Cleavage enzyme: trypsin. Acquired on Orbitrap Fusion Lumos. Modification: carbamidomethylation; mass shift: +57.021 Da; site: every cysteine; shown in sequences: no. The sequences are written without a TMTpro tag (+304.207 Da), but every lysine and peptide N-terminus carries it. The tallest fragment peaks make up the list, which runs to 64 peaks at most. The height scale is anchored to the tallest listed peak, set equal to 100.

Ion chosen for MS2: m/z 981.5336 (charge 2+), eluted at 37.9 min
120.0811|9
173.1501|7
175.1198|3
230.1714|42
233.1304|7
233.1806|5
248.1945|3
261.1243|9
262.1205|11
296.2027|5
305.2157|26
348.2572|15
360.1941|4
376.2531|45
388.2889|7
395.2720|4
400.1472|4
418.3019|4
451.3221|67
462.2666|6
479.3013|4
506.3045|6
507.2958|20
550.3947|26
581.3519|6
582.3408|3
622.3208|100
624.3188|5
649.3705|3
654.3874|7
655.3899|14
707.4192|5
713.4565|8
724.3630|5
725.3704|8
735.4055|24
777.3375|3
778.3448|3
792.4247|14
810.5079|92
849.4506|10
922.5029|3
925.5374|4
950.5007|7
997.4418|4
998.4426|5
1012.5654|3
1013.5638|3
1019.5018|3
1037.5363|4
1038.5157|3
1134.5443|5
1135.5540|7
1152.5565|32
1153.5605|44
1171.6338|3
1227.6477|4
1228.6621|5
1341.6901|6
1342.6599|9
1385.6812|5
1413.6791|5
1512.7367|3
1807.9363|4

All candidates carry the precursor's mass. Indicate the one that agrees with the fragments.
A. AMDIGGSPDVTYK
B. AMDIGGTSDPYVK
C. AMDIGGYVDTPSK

Option: B; peptide: AMDIGGTSDPYVK.

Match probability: 0.99
Labelled peaks:
| m/z | ion |
|---|---|
| 233.1304 | internal PY-CO |
| 261.1243 | internal PY |
| 305.2157 | cleaved tag |
| 348.2572 | a1 |
| 360.1941 | internal PYV |
| 376.2531 | b1 |
| 451.3221 | y1 |
| 479.3013 | a2 |
| 507.2958 | b2 |
| 550.3947 | y2 |
| 622.3208 | b3 |
| 713.4565 | y3 |
| 735.4055 | b4 |
| 792.4247 | b5 |
| 810.5079 | y4 |
| 849.4506 | b6 |
| 922.5029 | a7 |
| 925.5374 | y5 |
| 950.5007 | b7 |
| 1012.5654 | y6 |
| 1013.5638 | y6 isotope |
| 1037.5363 | b8 |
| 1134.5443 | b9-H2O |
| 1135.5540 | b9-H2O isotope |
| 1152.5565 | b9 |
| 1153.5605 | b9 isotope |
| 1227.6477 | y9 |